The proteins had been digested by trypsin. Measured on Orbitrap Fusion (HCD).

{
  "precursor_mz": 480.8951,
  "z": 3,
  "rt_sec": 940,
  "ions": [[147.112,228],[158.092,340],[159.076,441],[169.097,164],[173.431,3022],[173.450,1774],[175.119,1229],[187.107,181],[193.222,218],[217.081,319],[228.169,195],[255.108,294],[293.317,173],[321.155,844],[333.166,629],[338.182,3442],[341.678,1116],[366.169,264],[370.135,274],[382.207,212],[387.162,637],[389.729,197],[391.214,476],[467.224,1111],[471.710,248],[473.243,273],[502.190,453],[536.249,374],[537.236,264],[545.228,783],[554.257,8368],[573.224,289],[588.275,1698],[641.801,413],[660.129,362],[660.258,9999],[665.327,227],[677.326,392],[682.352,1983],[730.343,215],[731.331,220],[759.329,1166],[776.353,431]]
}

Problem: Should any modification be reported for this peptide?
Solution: None.

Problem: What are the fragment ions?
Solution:
660.258	b6
554.257	y4
338.182	y2
682.352	y5
175.119	y1
759.329	b7
341.678	y5++
467.224	y3
321.155	y2-NH3
545.228	b5
387.162	int DRD
333.166	y5-NH3++
391.214	y6++
502.190	int DRDD
159.076	b2
641.801	y10++
677.326	y11++
536.249	y4-H2O
158.092	y1-NH3
217.081	int SE
665.327	y5-NH3
731.331	a7
382.207	y6-H2O++
228.169	int VK

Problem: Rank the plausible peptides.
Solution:
#1 SADRDDVKSEYR (confidence 99%)